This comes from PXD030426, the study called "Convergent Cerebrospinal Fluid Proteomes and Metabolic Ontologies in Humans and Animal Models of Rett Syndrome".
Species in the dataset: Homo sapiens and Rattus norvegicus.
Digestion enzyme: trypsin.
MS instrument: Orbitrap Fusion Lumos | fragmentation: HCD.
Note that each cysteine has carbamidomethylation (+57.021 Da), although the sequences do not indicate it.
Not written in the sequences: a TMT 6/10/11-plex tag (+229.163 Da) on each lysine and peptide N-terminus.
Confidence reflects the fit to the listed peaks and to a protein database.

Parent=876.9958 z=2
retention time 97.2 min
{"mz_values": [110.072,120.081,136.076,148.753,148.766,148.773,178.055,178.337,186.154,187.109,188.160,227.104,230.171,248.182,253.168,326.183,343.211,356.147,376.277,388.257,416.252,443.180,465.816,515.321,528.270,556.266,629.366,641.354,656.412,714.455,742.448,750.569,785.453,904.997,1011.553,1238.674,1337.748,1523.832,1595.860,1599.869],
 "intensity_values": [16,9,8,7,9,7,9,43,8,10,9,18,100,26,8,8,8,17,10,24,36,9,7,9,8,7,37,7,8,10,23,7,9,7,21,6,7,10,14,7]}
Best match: WVNLPEESLLRPA
Confidence: 0.99
Modified residues: only the fixed ones | Mass error: -0.1 ppm | Explained intensity: 58% | Precursor neutral mass: 1751.977 Da | Peptide ends: one end was not made by the enzyme | Residues whose order the peaks leave open: P5-E6, S8-L10, P12-A13
Assigned peaks:
230.17,cleaved tag
629.37,b3
416.25,b1
388.26,a1
742.45,b4
1011.55,y9
356.15,internal-PEE
714.46,a4
187.11,y2
443.18,internal-PEES
515.32,b2
785.45,y7
656.41,y6
343.21,y3
326.18,y3-NH3
556.27,internal-PEESL
1337.75,y12
1238.67,y11